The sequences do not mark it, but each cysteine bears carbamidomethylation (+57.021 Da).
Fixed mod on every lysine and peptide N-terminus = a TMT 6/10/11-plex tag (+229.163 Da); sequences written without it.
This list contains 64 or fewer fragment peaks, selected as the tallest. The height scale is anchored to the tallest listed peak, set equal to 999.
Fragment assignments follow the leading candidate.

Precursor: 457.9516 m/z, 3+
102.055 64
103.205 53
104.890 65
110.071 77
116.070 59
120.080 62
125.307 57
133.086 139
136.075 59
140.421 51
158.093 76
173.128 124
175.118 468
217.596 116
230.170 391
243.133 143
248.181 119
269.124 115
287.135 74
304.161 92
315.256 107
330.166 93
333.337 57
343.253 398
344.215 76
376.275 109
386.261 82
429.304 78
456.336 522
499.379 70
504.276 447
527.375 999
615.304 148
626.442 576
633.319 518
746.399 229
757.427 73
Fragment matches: 175.118 = y1 | 304.161 = y2 | 504.276 = y4 | 633.319 = y5 | 746.399 = y6 | 343.253 = b1 | 456.336 = b2 | 527.375 = b3 | 626.442 = b4 | 158.093 = y1-NH3 | 287.135 = y2-NH3 | 615.304 = y5-H2O | 315.256 = a1 | 499.379 = a3 | 243.133 = int(LE) | 330.166 = int(LES) | 102.055 = imm. E | 230.170 = intact tag
ID: LIAVLESIER (very high, 99%)
Formula: C59[13C]4H111N14[15N]O18
Mass error: -0.5 ppm
Explained intensity: 77%
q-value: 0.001
Organism: Gallus gallus
Stretches of unproven order: S7-I8

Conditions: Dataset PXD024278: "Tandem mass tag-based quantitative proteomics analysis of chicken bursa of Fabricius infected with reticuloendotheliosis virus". Sample origin: Gallus gallus. Experimental condition: strain: specific-pathogen-free chicken; material: bursa of Fabricius; fraction: 5. Protease for the digest: trypsin. Precursors were fragmented using HCD; instrument: Q Exactive Plus.